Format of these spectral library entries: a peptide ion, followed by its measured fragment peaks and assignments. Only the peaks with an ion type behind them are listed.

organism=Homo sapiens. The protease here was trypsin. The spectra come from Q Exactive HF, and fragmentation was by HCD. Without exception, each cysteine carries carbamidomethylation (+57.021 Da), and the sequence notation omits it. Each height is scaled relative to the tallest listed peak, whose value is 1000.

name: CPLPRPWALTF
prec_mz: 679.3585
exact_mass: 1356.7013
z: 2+
MZ: [120.081, 133.043, 157.132, 159.091, 166.086, 183.148, 185.127, 187.143, 211.143, 215.138, 230.094, 249.123, 258.090, 267.133, 371.174, 454.232, 489.752, 546.292, 670.348, 670.852, 721.411, 907.465, 961.476, 978.493, 987.537, 1091.579, 1100.622, 1197.672]
intensity: [763, 254, 79, 129, 571, 177, 91, 92, 141, 213, 96, 206, 162, 877, 1000, 95, 271, 91, 89, 89, 151, 108, 117, 575, 828, 635, 134, 80]
ion: ["immonium F", "a1", "int. AL-CO", "immonium W", "y1", "int. PL-CO", "int. AL", "int. LT-CO", "int. PL", "int. LT", "a2", "y2-H2O", "b2", "y2", "b3", "b7 2+", "b8 2+", "b9 2+", "precursor-H2O 2+", "precursor-H2O 2+ M+1", "int. PRPWAL", "b7", "b8-NH3", "b8", "y8", "b9", "y9", "y10"]
Reliability: very high